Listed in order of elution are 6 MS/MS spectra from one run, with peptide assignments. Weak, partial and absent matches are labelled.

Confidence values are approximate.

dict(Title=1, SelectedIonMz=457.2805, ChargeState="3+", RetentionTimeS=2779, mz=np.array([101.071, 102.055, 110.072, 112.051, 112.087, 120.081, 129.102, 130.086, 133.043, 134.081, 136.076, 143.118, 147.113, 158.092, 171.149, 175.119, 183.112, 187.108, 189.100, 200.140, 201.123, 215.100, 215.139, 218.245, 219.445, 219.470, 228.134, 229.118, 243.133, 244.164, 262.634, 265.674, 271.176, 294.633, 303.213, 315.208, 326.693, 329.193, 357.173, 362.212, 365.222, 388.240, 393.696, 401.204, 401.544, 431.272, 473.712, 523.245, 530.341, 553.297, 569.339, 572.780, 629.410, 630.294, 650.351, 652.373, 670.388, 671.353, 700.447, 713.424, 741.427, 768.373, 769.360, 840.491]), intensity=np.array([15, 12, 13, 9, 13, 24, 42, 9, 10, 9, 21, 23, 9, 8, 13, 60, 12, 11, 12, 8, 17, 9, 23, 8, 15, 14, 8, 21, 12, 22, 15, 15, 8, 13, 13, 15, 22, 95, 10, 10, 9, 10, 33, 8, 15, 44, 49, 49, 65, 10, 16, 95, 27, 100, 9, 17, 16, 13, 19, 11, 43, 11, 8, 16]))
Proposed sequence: IRE[Carbamidomethyl]LTAVVQKR (confidence 50%) / [Carbamidomethyl]-IRELTAVVQKR (confidence 10%) / anything else (confidence 40%)
Observed mass: 1368.820 Da
Fragment assignments (first sequence):
| m/z | ion |
|---|---|
| 530.341 | y_4 |
| 175.119 | y_1 |
| 431.272 | y_3 |
| 741.427 | b_6 |
| 629.410 | y_5 |
| 326.693 | b_5-H2O^2 |
| 700.447 | y_6 |
| 652.373 | b_5-H2O |
| 840.491 | b_7 |
| 670.388 | b_5 |
| 569.339 | b_4 |
| 315.208 | y_5^2 |
| 265.674 | y_4^2 |
| 101.071 | Q immonium |
| 303.213 | y_2 |
| 112.087 | R-NH3 immonium |
| 362.212 | b_6-H2O^2 |
| 401.204 | internal E[Carbamidomethyl]LT |
| 158.092 | y_1-NH3 |

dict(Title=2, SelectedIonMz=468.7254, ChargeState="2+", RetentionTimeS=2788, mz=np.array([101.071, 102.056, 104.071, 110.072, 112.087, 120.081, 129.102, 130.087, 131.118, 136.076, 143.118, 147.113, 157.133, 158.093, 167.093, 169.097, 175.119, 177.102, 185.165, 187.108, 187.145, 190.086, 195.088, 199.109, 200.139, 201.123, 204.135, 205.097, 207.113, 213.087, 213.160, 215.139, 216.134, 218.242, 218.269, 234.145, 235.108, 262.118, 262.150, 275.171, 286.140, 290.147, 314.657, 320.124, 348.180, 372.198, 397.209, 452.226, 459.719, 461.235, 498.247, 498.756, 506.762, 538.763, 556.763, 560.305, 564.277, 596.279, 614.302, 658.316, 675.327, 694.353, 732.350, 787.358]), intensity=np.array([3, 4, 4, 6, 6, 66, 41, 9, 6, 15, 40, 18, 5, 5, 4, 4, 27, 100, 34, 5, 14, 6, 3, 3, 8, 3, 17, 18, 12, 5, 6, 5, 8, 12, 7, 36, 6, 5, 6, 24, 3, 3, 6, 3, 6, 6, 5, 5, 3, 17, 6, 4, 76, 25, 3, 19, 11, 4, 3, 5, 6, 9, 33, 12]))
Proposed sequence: GFGDVGE[Carbamidomethyl]AK (confidence 70%) / anything else (confidence 30%)
Observed mass: 935.436 Da
Fragment assignments:
| m/z | ion |
|---|---|
| 177.102 | a_2 |
| 120.081 | F immonium |
| 129.102 | y_1-H2O |
| 732.350 | y_7 |
| 560.305 | y_5 |
| 147.113 | y_1 |
| 205.097 | b_2 |
| 461.235 | y_4 |
| 130.087 | y_1-NH3 |
| 200.139 | y_2-H2O |
| 675.327 | y_6 |
| 262.118 | b_3 |
| 201.123 | y_2-NH3 |
| 320.124 | internal FGD |
| 459.719 | precursor-H2O^2 |

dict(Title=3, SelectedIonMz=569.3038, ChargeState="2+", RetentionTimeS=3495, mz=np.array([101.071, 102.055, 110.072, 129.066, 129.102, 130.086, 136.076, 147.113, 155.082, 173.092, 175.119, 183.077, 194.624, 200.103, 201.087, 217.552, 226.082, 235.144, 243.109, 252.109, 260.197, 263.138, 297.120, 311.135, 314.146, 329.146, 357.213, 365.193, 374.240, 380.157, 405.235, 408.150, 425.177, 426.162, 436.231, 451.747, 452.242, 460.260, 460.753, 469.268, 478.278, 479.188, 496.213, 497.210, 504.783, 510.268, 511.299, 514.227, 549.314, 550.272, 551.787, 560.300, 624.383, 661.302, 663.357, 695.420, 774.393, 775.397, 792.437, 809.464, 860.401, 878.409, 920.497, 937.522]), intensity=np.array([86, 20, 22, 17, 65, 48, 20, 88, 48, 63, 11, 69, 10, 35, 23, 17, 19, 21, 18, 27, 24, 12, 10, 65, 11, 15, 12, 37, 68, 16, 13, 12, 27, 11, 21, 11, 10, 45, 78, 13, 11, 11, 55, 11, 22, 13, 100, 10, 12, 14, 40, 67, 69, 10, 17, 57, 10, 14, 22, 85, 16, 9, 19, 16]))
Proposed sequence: EAQNALHNIK (confidence 99%)
Mods: none; Bond coverage: 9 of 9; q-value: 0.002; Protein match: CUGBP Elav-like family member 2 (CELF2, O95319); Observed mass: 1136.593 Da
Fragment assignments:
| m/z | ion |
|---|---|
| 511.299 | y_4 |
| 147.113 | y_1 |
| 101.071 | Q immonium |
| 809.464 | y_7 |
| 460.753 | y_8-NH3^2 |
| 624.383 | y_5 |
| 183.077 | b_2-H2O |
| 374.240 | y_3 |
| 560.300 | precursor-H2O^2 |
| 129.102 | y_1-H2O |
| 311.135 | b_3-H2O |
| 173.092 | a_2 |
| 695.420 | y_6 |
| 496.213 | b_5-H2O |
| 130.086 | y_1-NH3 |
| 365.193 | internal LHN |
| 200.103 | internal AQ |
| 425.177 | b_4-H2O |
| 252.109 | internal HN |
| 260.197 | y_2 |
| 201.087 | b_2 |
| 110.072 | H immonium |
| 792.437 | y_7-NH3 |
| 504.783 | y_9^2 |
| 436.231 | internal NALH |
| 102.055 | a_1 |
| 920.497 | y_8-NH3 |
| 243.109 | internal QN |
| 937.522 | y_8 |
| 860.401 | b_8-H2O |
| 329.146 | b_3 |
| 469.268 | y_8^2 |
| 405.235 | y_7^2 |
| 357.213 | y_3-NH3 |
| 478.278 | internal LHNI |
| 426.162 | b_4-NH3 |
| 314.146 | internal AQN |
| 514.227 | b_5 |
| 878.409 | b_8 |

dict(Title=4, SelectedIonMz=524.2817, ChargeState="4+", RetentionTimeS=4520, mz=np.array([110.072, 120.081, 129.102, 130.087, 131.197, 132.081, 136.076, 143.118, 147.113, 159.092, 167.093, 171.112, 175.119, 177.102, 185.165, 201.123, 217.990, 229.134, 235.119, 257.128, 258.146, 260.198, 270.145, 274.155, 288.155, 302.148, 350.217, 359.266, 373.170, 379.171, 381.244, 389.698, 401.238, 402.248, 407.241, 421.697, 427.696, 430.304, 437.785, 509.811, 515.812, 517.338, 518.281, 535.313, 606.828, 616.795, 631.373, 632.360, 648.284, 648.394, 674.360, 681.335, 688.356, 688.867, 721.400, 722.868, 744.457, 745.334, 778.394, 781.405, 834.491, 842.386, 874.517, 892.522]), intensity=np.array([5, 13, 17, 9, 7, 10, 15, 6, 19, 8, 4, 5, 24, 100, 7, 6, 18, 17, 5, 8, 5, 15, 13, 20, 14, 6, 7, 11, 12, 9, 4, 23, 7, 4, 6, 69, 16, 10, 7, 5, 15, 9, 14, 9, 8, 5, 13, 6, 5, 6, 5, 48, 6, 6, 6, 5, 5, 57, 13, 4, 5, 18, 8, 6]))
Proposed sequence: VIH[Carbamidomethyl]LSNLPHSGYSDSAVLK (confidence 45%) / [Carbamidomethyl]-VIHLSNLPHSGYSDSAVLK (confidence 20%) / anything else (confidence 35%)
Observed mass: 2093.098 Da
Fragment assignments (first sequence):
| m/z | ion |
|---|---|
| 147.113 | y_1 |
| 129.102 | y_1-H2O |
| 260.198 | y_2 |
| 136.076 | Y immonium |
| 359.266 | y_3 |
| 430.304 | y_4 |
| 517.338 | y_5 |
| 130.087 | y_1-NH3 |
| 606.828 | b_11^2 |
| 185.165 | a_2 |
| 688.356 | b_12^2 |
| 407.241 | b_3 |
| 632.360 | y_6 |
| 721.400 | b_6 |
| 722.868 | b_13-H2O^2 |
| 110.072 | H immonium |
| 834.491 | b_7 |

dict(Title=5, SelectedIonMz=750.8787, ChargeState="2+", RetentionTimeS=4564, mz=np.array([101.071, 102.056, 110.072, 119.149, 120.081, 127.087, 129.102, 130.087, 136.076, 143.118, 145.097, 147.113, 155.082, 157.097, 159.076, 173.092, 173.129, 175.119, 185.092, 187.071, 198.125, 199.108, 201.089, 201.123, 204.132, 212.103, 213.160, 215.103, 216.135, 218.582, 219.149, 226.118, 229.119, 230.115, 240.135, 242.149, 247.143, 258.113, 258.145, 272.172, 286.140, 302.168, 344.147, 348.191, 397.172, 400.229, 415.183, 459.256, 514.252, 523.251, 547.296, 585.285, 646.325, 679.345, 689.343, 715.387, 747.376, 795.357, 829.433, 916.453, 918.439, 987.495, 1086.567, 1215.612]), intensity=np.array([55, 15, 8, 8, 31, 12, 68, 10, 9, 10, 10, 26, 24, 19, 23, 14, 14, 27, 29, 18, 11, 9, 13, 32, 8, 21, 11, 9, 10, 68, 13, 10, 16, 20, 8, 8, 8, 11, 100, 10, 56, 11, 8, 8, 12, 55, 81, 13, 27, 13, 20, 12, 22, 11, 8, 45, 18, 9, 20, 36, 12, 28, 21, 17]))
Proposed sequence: [Carbamidomethyl]-DIEVASNPAFPQR (confidence 40%) / D[Carbamidomethyl]IEVASNPAFPQR (confidence 30%) / anything else (confidence 30%)
Observed mass: 1499.743 Da
Fragment assignments (first sequence):
| m/z | ion |
|---|---|
| 258.145 | a_2 |
| 415.183 | b_3 |
| 286.140 | b_2 |
| 400.229 | y_3 |
| 101.071 | Q immonium |
| 715.387 | y_6 |
| 916.453 | y_8 |
| 201.123 | internal EV-CO |
| 120.081 | F immonium |
| 987.495 | y_9 |
| 514.252 | b_4 |
| 175.119 | y_1 |
| 159.076 | internal AS |
| 212.103 | internal NP |
| 1086.567 | y_10 |
| 829.433 | y_7 |
| 547.296 | y_4 |
| 1215.612 | y_11 |
| 229.119 | internal EV |
| 102.056 | E immonium |
| 585.285 | b_5 |
| 397.172 | b_3-H2O |
| 198.125 | internal PQ-CO |
| 226.118 | internal PQ |

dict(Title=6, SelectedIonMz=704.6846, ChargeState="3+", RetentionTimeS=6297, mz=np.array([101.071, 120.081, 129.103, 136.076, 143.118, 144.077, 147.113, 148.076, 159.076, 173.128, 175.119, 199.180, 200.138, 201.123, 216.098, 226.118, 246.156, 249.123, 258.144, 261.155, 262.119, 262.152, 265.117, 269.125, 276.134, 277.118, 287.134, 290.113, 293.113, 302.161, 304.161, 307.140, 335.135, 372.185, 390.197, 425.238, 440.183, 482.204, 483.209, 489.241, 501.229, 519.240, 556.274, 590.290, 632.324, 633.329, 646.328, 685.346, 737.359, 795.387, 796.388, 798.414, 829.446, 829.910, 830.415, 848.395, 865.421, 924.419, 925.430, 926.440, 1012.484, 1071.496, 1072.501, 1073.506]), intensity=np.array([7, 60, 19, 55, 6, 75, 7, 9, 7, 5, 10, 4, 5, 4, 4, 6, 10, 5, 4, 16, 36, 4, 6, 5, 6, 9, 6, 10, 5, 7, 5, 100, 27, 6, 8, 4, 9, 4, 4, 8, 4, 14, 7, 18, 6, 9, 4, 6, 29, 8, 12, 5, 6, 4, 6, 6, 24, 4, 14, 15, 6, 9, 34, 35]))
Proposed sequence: ATNIE[Carbamidomethyl]VLSNTFQFTNEAR (confidence 35%) / anything else (confidence 65%)
Observed mass: 2111.032 Da
Fragment assignments:
| m/z | ion |
|---|---|
| 120.081 | F immonium |
| 737.359 | y_6 |
| 865.421 | y_7 |
| 590.290 | y_5 |
| 175.119 | y_1 |
| 246.156 | y_2 |
| 489.241 | y_4 |
| 101.071 | Q immonium |
| 287.134 | b_3 |
| 848.395 | y_7-NH3 |
| 685.346 | b_6 |
| 1012.484 | y_8 |
| 269.125 | b_3-H2O |

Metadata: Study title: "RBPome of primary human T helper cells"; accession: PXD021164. Organism: Homo sapiens. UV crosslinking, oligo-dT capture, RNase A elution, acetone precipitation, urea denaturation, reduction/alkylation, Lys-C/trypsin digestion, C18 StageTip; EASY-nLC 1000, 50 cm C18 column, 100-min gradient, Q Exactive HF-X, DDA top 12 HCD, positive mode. Recorded for this sample: material: CD4+ T helper cells (TH0 culture); treatment: UV crosslinking; extract: oligo-dT RNA interactome capture eluate, RNase treated. Enzymatic digestion was performed using trypsin. The fragments were produced by HCD.